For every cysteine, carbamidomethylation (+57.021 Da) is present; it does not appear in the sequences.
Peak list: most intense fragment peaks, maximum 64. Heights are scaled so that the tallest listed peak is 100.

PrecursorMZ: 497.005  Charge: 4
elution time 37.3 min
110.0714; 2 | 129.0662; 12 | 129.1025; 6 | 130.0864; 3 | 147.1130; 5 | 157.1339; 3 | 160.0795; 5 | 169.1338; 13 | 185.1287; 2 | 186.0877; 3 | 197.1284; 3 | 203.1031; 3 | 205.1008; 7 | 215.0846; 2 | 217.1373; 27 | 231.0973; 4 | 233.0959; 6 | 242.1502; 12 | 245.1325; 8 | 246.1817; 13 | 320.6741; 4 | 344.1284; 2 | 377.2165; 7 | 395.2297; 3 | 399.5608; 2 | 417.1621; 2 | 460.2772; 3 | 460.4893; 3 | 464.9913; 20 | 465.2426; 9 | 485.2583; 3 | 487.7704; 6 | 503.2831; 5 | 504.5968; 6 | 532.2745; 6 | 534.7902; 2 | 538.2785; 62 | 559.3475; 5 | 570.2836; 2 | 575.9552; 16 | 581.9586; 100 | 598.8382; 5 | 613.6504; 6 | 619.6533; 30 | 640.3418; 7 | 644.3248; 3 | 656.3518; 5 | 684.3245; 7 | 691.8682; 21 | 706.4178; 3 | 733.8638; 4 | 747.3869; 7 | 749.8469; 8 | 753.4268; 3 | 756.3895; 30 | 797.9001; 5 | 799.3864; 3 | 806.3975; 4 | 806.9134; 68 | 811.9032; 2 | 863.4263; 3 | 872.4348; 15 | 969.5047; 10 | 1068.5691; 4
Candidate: GAIMTEADKVSELHQEVK (0.99)
Mods: none; Molecular formula: C84H141N23O30S; Calculated monoisotopic mass: 1983.9935 Da; Intensity explained: 83%; Bond coverage: 14 of 17; Protein match: Protein kinase C and casein kinase substrate in neurons protein 1 (PACSIN1, Q9BY11); Organism: Homo sapiens; Measured neutral mass: 1983.991 Da; Order not shown by the fragments: G1-A2, S11-E12, Q15-E16
Matched peaks:
| m/z | ion |
|---|---|
| 110.0714 | immonium H |
| 129.0662 | b2 |
| 129.1025 | y1-H2O |
| 130.0864 | y1-NH3 |
| 147.1130 | y1 |
| 157.1339 | internal-AI-CO |
| 185.1287 | internal-AI |
| 203.1031 | internal-TE-CO |
| 205.1008 | internal-MT-CO |
| 215.0846 | internal-MT-H2O |
| 217.1373 | internal-IM-CO |
| 231.0973 | internal-TE |
| 233.0959 | internal-MT |
| 242.1502 | b3 |
| 245.1325 | internal-IM |
| 246.1817 | y2 |
| 320.6741 | y5^2 |
| 377.2165 | y6^2 |
| 399.5608 | y10^3 |
| 417.1621 | internal-TEAD |
| 464.9913 | y16^4 |
| 465.2426 | y16^4 13C |
| 485.2583 | y8^2 |
| 503.2831 | y4 |
| 504.5968 | y13^3 |
| 534.7902 | y9^2 |
| 538.2785 | y14^3 |
| 581.9586 | y15^3 |
| 598.8382 | y10^2 |
| 619.6533 | y16^3 |
| 640.3418 | y5 |
| 656.3518 | y11^2 |
| 691.8682 | y12^2 |
| 747.3869 | y13-H2O^2 |
| 753.4268 | y6 |
| 756.3895 | y13^2 |
| 806.9134 | y14^2 |
| 863.4263 | y15-H2O^2 |
| 872.4348 | y15^2 |
| 969.5047 | y8 |
| 1068.5691 | y9 |

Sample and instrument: Taxon: Homo sapiens. The experiment used HCD for fragmentation.